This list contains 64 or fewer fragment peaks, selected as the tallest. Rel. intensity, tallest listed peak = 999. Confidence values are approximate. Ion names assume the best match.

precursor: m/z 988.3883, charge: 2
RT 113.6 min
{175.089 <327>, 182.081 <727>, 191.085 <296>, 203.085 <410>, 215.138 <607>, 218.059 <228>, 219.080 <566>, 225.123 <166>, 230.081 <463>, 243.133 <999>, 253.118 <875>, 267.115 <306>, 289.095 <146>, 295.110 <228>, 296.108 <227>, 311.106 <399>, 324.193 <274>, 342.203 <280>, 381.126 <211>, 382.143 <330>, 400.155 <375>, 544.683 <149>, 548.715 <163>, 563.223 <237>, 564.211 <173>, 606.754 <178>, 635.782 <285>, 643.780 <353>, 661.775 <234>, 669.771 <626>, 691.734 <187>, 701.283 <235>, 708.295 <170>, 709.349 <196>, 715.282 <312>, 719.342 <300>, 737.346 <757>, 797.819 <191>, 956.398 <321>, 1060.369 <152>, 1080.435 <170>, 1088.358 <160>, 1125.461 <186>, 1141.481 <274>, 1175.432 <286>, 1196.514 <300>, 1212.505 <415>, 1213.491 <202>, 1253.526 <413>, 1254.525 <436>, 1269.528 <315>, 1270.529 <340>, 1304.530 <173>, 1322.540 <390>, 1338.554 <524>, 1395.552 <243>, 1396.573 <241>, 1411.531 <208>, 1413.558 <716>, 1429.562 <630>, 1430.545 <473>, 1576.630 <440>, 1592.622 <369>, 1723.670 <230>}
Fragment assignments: 182.081 = y1, 253.118 = y2, 400.155 = y3, 563.223 = y4, 243.133 = b2, 342.203 = b3, 737.346 = b6, 1125.461 = b9, 1196.514 = b10, 1253.526 = b11, 1413.558 = b12, 1576.630 = b13, 1723.670 = b14, 382.143 = y3-18, 1175.432 = y10-64, 225.123 = b2-18, 324.193 = b3-18, 719.342 = b6-18, 1395.552 = b12-18, 215.138 = a2, 709.349 = a6, 289.095 = int C[+57.0215]AG, 381.126 = int GC[+57.0215]Y, 1254.525 = b11 isotope
Peptide matches:
* ELVEEHPMC[+57.0215]AGC[+57.0215]YM[+15.9949]AY	85%
* ELVEEHPM[+15.9949]C[+57.0215]AGC[+57.0215]YMAY	15%
Localization is not certain.
Modified residues: carbamidomethylation on C9, carbamidomethylation on C12 and oxidation on M14; Calculated monoisotopic mass: 1974.7620 Da; Precursor mass error: +0.0 ppm; Bond coverage: 10 of 15; Measured neutral mass: 1974.762 Da

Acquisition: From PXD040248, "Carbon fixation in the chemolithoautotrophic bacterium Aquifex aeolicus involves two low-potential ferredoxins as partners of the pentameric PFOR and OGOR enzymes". The sample was sourced from Aquifex aeolicus. Conditions of this sample: strain: VF5; material: cells; medium: SME mineral medium with thiosulfate under H2/CO2; time: late exponential phase; extract: total protein extract (5% SDS), S-Trap digestion. enzyme=trypsin. The peptide ions were fragmented by HCD; the mass spectrometer was Q Exactive.